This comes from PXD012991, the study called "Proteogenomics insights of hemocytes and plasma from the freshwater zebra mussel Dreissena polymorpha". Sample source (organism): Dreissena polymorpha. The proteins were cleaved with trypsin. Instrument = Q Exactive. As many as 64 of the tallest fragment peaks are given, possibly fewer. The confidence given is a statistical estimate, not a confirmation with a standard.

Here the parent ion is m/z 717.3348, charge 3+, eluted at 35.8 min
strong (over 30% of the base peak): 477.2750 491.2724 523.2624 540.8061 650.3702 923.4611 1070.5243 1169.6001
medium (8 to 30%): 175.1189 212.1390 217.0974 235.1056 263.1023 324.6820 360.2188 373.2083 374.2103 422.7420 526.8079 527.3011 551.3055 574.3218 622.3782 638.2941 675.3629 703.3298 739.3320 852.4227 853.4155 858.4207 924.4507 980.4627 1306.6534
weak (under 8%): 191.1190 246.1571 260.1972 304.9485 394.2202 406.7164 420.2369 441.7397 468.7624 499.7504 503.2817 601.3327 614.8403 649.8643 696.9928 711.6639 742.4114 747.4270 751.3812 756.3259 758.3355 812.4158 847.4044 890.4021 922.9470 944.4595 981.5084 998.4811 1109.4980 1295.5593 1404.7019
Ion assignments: 260.1972 -> y2; 503.2817 -> y4; 574.3218 -> y5; 675.3629 -> y6; 812.4158 -> y7; 406.7164 -> y7²⁺; 998.4811 -> y9; 499.7504 -> y9²⁺; 944.4595 -> y16²⁺; 263.1023 -> b2; 890.4021 -> b7; 923.4611 -> y8-H2O; 924.4507 -> y8-NH3; 980.4627 -> y9-H2O; 235.1056 -> a2; 711.6639 -> precursor-NH3³⁺
Sequence: FDEGK(+43.01)NRFDGEHTAENLK
Assignment confidence: leaning
Alternative assignments: (+43.01)-FDEGKNRFDGEHTAENLK, doubtful
Localization is not certain.
Precursor neutral mass: 2148.983 Da